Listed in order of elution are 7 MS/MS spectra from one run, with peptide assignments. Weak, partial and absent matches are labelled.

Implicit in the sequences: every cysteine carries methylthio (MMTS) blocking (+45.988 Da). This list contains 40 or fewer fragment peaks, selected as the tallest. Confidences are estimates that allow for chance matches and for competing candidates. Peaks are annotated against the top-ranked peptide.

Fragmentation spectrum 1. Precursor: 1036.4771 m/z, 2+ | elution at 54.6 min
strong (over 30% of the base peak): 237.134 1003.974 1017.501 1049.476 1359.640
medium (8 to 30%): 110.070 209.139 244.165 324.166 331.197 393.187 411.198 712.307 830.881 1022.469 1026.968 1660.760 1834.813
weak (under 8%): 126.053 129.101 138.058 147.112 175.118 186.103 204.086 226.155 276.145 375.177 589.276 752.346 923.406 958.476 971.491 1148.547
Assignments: y1 +K 147.11; y2 +P 244.17; y3 +S 331.20; y5 +EE 589.28; y6 +Y 752.35; y9 +PAE 1049.48; y10 +V 1148.55; y12 +PN 1359.64; y15 +P(ox)GM 1660.76; y15^2 830.88; y17 +SS 1834.81; b2 +HV 237.13; b3 +S 324.17; b4 +S 411.20; b7 +P(ox)GM 712.31; b9 +PN 923.41; b10 +V 1022.47; y1-H2O 129.10; y2-H2O 226.16; b4-H2O 393.19; a2 209.14; p-H2O^2 1026.97; H immonium 110.07
Peptide call: HVSSP(ox)GMPNVPAEYEESPK isolated at M+1 (0.75); else HVSSPGM(ox)PNVPAEYEESPK isolated at M+1 (0.25)
These differ only in where the modification sits.

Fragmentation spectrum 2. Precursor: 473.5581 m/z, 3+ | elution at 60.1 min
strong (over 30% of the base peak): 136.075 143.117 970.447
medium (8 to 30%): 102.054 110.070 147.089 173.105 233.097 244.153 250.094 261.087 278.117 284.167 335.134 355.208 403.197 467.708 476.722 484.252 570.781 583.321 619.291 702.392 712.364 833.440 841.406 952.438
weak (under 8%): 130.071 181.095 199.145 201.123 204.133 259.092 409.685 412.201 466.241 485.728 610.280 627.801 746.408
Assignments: y3 +AHK 355.21; y4 +E 484.25; y5 +V 583.32; y6 +E 712.36; y7 +E 841.41; y8 +E 970.45; y8^2 485.73; y10^2 +GI 570.78; y11^2 +N 627.80; b2 +YN 278.12; b3 +G 335.13; y4-H2O 466.24; y7-H2O^2 412.20; y8-H2O 952.44; y8-H2O^2 476.72; y11-NH3^2 619.29; b2-NH3 261.09; int. EE 259.09; E immonium 102.05; H immonium 110.07; Y immonium 136.08
Peptide call: YNGIEEEVEAHK isolated at M+1 (0.99)
Molecular formula: C61H92N16O23; Source protein: Rab3 GTPase-activating protein catalytic subunit (HPBE_LOCUS22078, A0A183GHN0); Taxon: Heligmosomoides polygyrus

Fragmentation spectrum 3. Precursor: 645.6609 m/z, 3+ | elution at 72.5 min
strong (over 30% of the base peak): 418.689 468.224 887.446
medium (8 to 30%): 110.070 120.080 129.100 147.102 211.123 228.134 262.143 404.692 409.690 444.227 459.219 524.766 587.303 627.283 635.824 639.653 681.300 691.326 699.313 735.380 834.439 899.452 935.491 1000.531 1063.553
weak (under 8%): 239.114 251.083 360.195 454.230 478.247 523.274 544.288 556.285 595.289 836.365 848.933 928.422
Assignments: y2 +DK 262.14; y6 691.33; y8 +PV 887.45; y8^2 444.23; y9 +I 1000.53; y15^2 848.93; y16^2 +T 899.45; b2 +HT 239.11; b6 699.31; b7 +H 836.37; b7^2 418.69; b8^2 +V 468.22; b9^2 +I 524.77; b6-H2O 681.30; b8-H2O^2 459.22; p-H2O^3 639.65; H immonium 110.07
Peptide call: HTMESLHVIPVGK(fo)TDDK (0.60); else HTMESLHVIPVGKT(fo)DDK (0.15); else HTMESLHVIPVGKTDDK(fo) (0.10); else other (0.15)
These differ only in where the modification sits.

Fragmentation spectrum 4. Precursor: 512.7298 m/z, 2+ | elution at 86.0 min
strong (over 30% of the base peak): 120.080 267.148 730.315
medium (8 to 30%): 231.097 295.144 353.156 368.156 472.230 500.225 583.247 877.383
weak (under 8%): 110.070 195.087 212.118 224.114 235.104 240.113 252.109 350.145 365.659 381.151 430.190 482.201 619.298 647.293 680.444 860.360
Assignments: y2 +PD 231.10; y3 +H 368.16; y4 +N 482.20; y5 +T 583.25; y6 +F 730.32; y6^2 365.66; y7 +F 877.38; b2 +FF 295.14; y3-H2O 350.15; y7-NH3 860.36; y7-H2O^2 430.19; a2 267.15; int. NH-CO 224.11; int. NH 252.11; int. TNH 353.16; int. FTNH 500.23; H immonium 110.07; F immonium 120.08
Peptide call: FFFTNHPD (0.99)
Molecular formula: C50H61N11O13; Source protein: GLOBIN domain-containing protein (HPBE_LOCUS208, A0A183F277); Taxon: Heligmosomoides polygyrus; Cleavage: one end was not made by the enzyme

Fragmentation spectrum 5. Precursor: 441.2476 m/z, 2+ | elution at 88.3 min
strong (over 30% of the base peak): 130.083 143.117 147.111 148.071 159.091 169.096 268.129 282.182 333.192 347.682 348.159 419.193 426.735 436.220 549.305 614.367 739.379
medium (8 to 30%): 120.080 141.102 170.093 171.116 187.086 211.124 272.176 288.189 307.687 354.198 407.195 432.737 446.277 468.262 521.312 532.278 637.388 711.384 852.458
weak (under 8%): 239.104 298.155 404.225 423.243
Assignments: y1 +K 147.11; y2 +W 333.19; y3 +L 446.28; y5 +PA 614.37; y5^2 307.69; y6 +D(-h2o) 711.38; b3 +GLD(-h2o) 268.13; b5 +PA 436.22; b6 +L 549.31; y6-NH3^2 347.68; y7-NH3^2 404.23; a2 143.12; a6 521.31; p-NH3^2 432.74; int. PA-CO 141.10; int. PA 169.10; int. PAL 282.18; int. PALW 468.26; W immonium 159.09
Peptide call: GLD(-h2o)PALWK (0.90)
Molecular formula: C43H64N10O10; Source protein: Myoglobin-1 (myb-1, G3C8V8); Taxon: Heligmosomoides polygyrus

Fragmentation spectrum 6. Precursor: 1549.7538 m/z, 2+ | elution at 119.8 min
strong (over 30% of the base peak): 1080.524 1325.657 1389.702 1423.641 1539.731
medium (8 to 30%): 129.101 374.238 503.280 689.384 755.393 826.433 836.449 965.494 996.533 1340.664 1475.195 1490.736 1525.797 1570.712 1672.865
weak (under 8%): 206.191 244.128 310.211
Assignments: y3 +NLK 374.24; y4 +E 503.28; y6 +SV 689.38; y7 +F 836.45; y8 +E 965.49; y9 +D 1080.52; y12 +PMD 1423.64; y13 +F 1570.71; y24^2 1325.66; y25^2 +K 1389.70; y27^2 +SD 1490.74; b7 755.39; b8 +A 826.43; b10 +AV 996.53; b13 +TNE 1340.66; b15 +GK 1525.80; b16 +F 1672.87; b27^2 1475.20; y1-H2O 129.10; p-NH3^2 1539.73; int. DK 244.13; int. PIV 310.21
Peptide call: DSDKPIVAAVTNEGKFPMDDEFSVENLK isolated at M+3 (0.99)
Molecular formula: C135H211N33O48S; Source protein: protein disulfide-isomerase (HPBE_LOCUS18372, A0A183G8Y5); Taxon: Heligmosomoides polygyrus

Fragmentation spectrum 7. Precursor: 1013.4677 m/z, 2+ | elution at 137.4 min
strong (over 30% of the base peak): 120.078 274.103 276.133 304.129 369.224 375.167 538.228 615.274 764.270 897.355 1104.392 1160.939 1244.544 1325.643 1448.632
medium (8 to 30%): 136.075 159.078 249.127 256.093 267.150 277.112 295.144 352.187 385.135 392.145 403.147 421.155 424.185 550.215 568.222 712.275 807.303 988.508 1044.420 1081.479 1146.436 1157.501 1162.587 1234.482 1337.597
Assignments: y9 988.51; y11 +SS 1162.59; y12 +Y 1325.64; b2 +(+26)-NY 304.13; b3 +A 375.17; b4 +Y 538.23; a2 276.13; Y immonium 136.08
Peptide call: (+26)-NYAYYYSSPADIINSMK (0.40); else other (0.60)

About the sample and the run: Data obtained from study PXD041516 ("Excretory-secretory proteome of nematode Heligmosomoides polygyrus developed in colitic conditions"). Sample organism: Heligmosomoides polygyrus bakeri. The study compares the excretory-secretory proteins of Heligmosomoides polygyrus bakeri fourth-stage larvae, males and females, that developed in mice with dextran sulphate sodium-induced colitis or in untreated control mice. Larvae were collected six days after infection, cultured by sex, and their secreted proteins identified by LC-MS/MS. Sample conditions: material: excretory-secretory products; time: L4 stage (6 days post infection). The proteins had been digested by trypsin. Which instrument? LTQ Orbitrap Elite.